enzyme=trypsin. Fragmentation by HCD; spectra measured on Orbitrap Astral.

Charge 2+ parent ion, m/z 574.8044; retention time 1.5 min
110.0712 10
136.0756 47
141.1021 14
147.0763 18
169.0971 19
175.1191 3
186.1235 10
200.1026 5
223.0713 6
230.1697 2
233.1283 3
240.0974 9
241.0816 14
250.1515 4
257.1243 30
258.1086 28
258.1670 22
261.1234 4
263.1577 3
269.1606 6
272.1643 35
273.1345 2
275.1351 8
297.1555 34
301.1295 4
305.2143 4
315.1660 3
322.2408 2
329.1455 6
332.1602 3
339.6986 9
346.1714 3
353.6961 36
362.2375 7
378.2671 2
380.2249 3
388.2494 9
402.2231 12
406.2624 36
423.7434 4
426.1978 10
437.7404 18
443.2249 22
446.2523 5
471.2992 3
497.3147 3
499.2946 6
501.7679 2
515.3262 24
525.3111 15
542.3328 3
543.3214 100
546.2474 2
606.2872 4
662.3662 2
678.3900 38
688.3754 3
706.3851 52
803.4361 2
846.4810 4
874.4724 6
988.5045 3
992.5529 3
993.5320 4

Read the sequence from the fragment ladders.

The precursor appears at m/z 574.8044 with charge 2+; its neutral mass is 1147.594 Da.

The y series is read from the C-terminus and starts from water plus a proton (19.018):
y1 147.0763: +128.0585 = Q
y2 275.1351: +128.0588 = Q
y3 346.1714: +71.0363 = A
y4 443.2249: +97.0535 = P
y5 606.2872: +163.0623 = Y
Step from the last y ion to MH+: 542.31 = possibly H + T, after taking off the terminal +304.21 (order not shown)

Reading from the N-terminal end, the b series starts at a proton (1.007):
b1 406.2624: +405.2551 = T with the terminal +304.21
b2 543.3214: +137.0590 = H
b3 706.3851: +163.0637 = Y
b4 803.4361: +97.0510 = P
b5 874.4724: +71.0363 = A
From the final b ion to the full peptide (MH+, water subtracted): 256.12 = tentatively Q + Q

The match is the peptide (tmtpro)-THYPAQQ. Its calculated mass is 1147.595 Da.

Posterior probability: 0.99
Fragment ions:
543.3214  b2
706.3851  b3
136.0756  imm(Y)
678.3900  a3
406.2624  b1
297.1555  PAQ internal
257.1243  y2-H2O
258.1086  y2-NH3
515.3262  a2
443.2249  y4
169.0971  PA internal
147.0763  y1
437.7404  b5(2+)
525.3111  b2-H2O
141.1021  PA-CO internal
402.2231  b4(2+)
426.1978  y4-NH3
110.0712  imm(H)
275.1351  y2
329.1455  y3-NH3
874.4724  b5
200.1026  AQ internal
261.1234  YP internal
305.2143  tag ion
846.4810  a5
606.2872  y5
301.1295  HY internal
346.1714  y3
332.1602  YPA internal
688.3754  b3-H2O
233.1283  YP-CO internal
273.1345  HY-CO internal
378.2671  a1
803.4361  b4
501.7679  b6(2+)